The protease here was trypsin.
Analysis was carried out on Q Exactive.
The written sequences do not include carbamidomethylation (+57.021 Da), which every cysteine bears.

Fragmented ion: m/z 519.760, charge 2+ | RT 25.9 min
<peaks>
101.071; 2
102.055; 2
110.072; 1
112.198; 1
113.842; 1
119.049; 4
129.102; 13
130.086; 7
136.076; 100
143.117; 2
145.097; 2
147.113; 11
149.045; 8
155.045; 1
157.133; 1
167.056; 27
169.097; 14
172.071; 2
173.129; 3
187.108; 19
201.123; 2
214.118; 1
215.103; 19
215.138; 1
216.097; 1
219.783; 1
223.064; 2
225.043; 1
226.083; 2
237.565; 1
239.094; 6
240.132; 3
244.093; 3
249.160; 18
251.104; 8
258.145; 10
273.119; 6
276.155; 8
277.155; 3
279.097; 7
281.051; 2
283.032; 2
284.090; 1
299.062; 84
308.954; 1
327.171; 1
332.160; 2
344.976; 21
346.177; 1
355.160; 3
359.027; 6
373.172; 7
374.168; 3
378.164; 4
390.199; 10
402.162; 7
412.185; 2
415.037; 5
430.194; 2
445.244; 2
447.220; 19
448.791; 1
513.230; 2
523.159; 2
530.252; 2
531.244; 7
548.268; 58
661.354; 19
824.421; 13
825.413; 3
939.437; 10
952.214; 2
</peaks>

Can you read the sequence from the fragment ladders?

The precursor has m/z 519.760 and charge 2+, which gives a neutral mass of 1037.505 Da.

y series, reading in from the C-terminus, initial value water plus a proton (19.018):
y1 147.113: +128.095 = K
y2 276.155: +129.042 = E
y3 390.199: +114.044 = N
y4 447.220: +57.021 = G
y5 548.268: +101.048 = T
y6 661.354: +113.086 = L/I
y7 824.421: +163.067 = Y
y8 939.437: +115.016 = D
Last y -> MH+ (whole peptide): 99.08 = V

Start at 1.007 (a proton) and follow the b series from the N-terminus:
b2 215.103: +214.096 = a gap (could be D + V, in either order)
b3 378.164: +163.061 = Y

The match is VDYITGNEK (calculated mass 1037.503 Da). Note that the steps do not separate L from I.

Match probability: 99%
Fragment ions: 147.113 (y1) | 276.155 (y2) | 390.199 (y3) | 447.220 (y4) | 548.268 (y5) | 661.354 (y6) | 824.421 (y7) | 939.437 (y8) | 215.103 (b2) | 378.164 (b3) | 129.102 (y1-H2O) | 130.086 (y1-NH3) | 258.145 (y2-H2O) | 373.172 (y3-NH3) | 430.194 (y4-NH3) | 530.252 (y5-H2O) | 531.244 (y5-NH3) | 187.108 (a2) | 172.071 (internal GN) | 215.138 (internal IT) | 216.097 (internal NE-CO) | 226.083 (internal NE-H2O) | 244.093 (internal NE) | 249.160 (internal YI-CO) | 251.104 (internal DY-CO) | 273.119 (internal TGN) | 277.155 (internal YI) | 279.097 (internal DY) | 402.162 (internal TGNE) | 102.055 (Imm-E) | 136.076 (Imm-Y)